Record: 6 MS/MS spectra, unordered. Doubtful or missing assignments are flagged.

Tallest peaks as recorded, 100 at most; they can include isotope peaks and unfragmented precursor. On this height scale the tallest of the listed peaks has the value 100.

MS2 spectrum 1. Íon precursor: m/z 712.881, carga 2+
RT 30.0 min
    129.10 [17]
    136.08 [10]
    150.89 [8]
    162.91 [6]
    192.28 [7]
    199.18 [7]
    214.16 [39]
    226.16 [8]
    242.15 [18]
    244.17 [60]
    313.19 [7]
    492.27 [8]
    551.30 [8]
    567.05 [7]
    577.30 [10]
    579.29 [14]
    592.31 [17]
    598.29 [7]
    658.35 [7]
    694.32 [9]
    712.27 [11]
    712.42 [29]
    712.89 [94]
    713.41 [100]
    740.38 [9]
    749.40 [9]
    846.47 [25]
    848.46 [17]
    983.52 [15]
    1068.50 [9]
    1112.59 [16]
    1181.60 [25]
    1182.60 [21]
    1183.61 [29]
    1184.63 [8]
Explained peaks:
129.10	y1-18
214.16	a2
226.16	y2-18
242.15	b2
244.17	y2
313.19	b3
492.27	y9(2+)
577.30	y5
579.29	b5
592.31	y11(2+)
658.35	y6-18
749.40	b7
846.47	y8
848.46	b8
1181.60	b11
1182.60	b11 iso1
1183.61	y11
1184.63	y11 iso1
Suggested sequence: [Carbamidomethyl]-ALAEHGIVFGEPK
Assignment confidence: 60%
Neutral mass: 1423.747 Da

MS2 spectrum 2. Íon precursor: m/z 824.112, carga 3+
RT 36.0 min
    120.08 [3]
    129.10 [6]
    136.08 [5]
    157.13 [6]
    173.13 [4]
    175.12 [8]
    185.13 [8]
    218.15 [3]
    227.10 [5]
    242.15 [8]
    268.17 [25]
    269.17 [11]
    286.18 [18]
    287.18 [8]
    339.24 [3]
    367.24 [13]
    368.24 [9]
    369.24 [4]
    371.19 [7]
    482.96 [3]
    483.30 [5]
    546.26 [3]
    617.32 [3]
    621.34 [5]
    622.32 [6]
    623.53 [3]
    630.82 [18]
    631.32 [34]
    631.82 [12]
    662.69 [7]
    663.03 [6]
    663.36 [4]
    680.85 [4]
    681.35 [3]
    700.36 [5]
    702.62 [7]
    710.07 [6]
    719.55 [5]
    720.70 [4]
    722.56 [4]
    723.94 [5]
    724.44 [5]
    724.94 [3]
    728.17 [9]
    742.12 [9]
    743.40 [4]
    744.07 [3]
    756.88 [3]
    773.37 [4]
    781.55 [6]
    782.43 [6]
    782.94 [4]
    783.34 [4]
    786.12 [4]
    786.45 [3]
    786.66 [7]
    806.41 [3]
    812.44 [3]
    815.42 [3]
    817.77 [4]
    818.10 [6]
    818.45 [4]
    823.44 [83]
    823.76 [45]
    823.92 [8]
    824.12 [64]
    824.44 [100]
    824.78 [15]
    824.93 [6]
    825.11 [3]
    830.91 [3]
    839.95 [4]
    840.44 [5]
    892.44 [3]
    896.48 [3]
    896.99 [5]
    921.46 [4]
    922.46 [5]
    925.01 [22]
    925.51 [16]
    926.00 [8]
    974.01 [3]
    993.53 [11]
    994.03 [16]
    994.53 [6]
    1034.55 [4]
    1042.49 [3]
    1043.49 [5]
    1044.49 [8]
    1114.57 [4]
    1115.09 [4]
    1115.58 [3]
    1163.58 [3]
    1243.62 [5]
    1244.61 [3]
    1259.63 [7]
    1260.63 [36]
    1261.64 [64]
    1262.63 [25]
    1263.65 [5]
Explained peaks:
175.12	y1
242.15	b2
371.19	b3
621.34	b5
743.40	y20(3+)
782.43	y14(2+)
817.77	parent-18(3+)
818.10	parent-18(3+) iso1
839.95	y15(2+)
840.44	y15(2+) iso1
896.48	y16(2+)
896.99	y16(2+) iso1
925.01	y17(2+)
925.51	y17(2+) iso1
926.00	y17(2+) iso2
993.53	y18(2+)
994.03	y18(2+) iso1
994.53	y18(2+) iso2
1114.57	y20(2+)
Suggested sequence: LQELHGIDVVTPVSADRDIVHR via the M+1 peak
Assignment confidence: 90%
Elemental formula: C107H177N33O34
Theoretical neutral mass: 2468.3136 Da
Neutral mass: 2469.314 Da (M+1 peak)
Residues the ladder does not order: L1-Q2, V9-H21

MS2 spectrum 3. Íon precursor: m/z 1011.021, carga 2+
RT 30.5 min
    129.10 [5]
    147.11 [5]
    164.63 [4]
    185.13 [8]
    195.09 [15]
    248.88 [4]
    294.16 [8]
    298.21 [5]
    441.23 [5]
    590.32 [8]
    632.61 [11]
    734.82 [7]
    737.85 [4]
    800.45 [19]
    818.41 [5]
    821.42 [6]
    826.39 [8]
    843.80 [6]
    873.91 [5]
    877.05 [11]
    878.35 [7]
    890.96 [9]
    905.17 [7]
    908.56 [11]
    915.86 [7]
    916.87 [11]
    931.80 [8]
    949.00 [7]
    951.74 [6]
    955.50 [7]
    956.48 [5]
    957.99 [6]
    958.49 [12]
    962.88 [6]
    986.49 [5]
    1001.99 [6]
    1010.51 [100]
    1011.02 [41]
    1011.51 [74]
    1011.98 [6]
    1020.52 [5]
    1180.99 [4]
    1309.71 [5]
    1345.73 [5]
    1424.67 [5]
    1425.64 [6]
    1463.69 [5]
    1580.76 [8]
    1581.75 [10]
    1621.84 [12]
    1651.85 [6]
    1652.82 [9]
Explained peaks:
129.10	y1-18
147.11	y1
185.13	b2
298.21	b3
590.32	y6
800.45	y8
826.39	y16(2+)
1424.67	y13
1580.76	y15
1581.75	y15 iso1
Suggested sequence: LALAAGVDDEQHPIGTDAVK via the M+1 peak
Assignment confidence: 80%
Alternatives: LALAAGVDDEEHPIGTDAVK 10%
Different peptides fit this precursor.
Neutral mass: 2020.027 Da (M+1 peak)

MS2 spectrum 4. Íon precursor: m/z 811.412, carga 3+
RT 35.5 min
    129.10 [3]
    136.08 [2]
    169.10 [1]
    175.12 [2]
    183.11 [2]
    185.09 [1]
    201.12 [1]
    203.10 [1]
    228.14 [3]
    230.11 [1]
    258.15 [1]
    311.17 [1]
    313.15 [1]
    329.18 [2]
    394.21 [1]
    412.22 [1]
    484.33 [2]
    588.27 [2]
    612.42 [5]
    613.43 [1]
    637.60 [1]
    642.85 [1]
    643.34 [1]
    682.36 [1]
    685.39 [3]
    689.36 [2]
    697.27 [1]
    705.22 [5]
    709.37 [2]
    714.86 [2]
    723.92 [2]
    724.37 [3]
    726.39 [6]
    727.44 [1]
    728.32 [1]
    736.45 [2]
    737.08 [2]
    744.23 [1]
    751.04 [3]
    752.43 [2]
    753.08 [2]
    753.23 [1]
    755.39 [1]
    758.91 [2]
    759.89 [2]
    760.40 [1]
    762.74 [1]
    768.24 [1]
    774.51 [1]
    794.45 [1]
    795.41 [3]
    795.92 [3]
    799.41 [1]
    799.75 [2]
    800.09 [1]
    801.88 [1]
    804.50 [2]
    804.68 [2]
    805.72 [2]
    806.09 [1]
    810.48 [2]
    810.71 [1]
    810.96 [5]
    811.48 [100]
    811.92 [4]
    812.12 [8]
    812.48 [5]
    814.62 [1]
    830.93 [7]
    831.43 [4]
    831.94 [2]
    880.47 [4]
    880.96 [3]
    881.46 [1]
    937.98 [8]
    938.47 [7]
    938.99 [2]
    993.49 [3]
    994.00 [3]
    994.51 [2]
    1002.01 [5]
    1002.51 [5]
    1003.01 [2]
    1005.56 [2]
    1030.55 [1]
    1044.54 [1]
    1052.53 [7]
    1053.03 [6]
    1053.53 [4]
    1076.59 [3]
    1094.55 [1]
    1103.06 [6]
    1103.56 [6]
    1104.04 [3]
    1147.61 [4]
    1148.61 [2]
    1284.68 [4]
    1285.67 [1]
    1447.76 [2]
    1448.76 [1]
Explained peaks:
136.08	imm(Y)
175.12	y1
228.14	b3
311.17	b4-18
329.18	b4
484.33	y4
612.42	y5
613.43	y5 iso1
642.85	y11(2+)
724.37	y12(2+)
727.44	y6
1005.56	y8
1076.59	y9
1147.61	y10
1148.61	y10 iso1
1284.68	y11
1447.76	y12
1448.76	y12 iso1
Suggested sequence: AGVTAQ[Deamidated]DVAAVYHAAYDDKPLVR via the M+1 peak
Assignment confidence: 55%
Alternatives: AGVTAQDVAAVYHAAYDDKPLVR via the M+2 peak 30%
The 1 Da shift has two readings: isotope or deamidation.
Neutral mass: 2431.214 Da (M+1 peak)

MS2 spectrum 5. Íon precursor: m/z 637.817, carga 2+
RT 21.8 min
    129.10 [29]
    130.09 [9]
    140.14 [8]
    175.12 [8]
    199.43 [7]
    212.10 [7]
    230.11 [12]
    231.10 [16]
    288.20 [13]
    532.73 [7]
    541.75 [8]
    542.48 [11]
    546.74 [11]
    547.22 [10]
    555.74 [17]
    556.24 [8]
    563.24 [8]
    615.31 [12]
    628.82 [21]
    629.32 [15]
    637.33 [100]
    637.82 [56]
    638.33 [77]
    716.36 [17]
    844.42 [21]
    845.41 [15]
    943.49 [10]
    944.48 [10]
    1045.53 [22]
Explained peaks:
175.12	y1
212.10	b2-18
230.11	b2
231.10	internal Q[Deamidated]T
288.20	y2
615.31	y5
628.82	parent-18(2+)
629.32	parent-18(2+) iso1
637.82	parent(2+)
638.33	parent(2+) iso1
716.36	y6
845.41	y7
944.48	y8
1045.53	y9
Suggested sequence: TQTVQ[Deamidated]TPDDIR
Assignment confidence: 95%
Elemental formula: C52H87N15O22
Theoretical neutral mass: 1273.6150 Da
Neutral mass: 1273.619 Da
Residues the ladder does not order: T1-Q2, P7-D9

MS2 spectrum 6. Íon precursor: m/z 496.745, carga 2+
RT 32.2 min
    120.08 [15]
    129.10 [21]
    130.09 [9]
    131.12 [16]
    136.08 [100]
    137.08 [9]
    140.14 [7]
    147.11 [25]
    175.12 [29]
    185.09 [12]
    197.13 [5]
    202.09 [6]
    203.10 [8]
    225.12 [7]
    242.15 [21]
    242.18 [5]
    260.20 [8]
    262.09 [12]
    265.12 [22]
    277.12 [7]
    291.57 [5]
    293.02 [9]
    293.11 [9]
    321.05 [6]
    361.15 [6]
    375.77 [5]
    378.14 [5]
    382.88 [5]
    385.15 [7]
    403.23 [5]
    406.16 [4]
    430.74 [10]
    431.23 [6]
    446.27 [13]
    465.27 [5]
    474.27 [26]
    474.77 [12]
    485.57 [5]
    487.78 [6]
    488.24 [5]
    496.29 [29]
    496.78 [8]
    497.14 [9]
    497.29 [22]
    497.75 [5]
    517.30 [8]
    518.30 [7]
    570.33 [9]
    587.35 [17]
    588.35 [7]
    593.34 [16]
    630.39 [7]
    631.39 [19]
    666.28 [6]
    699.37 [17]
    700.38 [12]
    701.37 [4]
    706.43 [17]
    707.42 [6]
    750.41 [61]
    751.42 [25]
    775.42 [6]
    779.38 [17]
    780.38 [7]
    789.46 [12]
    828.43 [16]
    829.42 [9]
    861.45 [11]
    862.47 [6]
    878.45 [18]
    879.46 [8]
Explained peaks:
120.08	imm(F)
129.10	y1-18
130.09	y1-17
136.08	imm(Y)
137.08	imm(Y) iso1
147.11	y1
260.20	y2
265.12	a2
293.11	b2
406.16	internal EEF
570.33	y4
699.37	y5
700.38	y5 iso1
Suggested sequence: YEEFYLK via the M+1 peak
Assignment confidence: 80%
Neutral mass: 991.475 Da (M+1 peak)

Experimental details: The protein sample was treated with trypsin for digestion. The spectra come from LTQ Orbitrap Elite, and fragmentation was by HCD.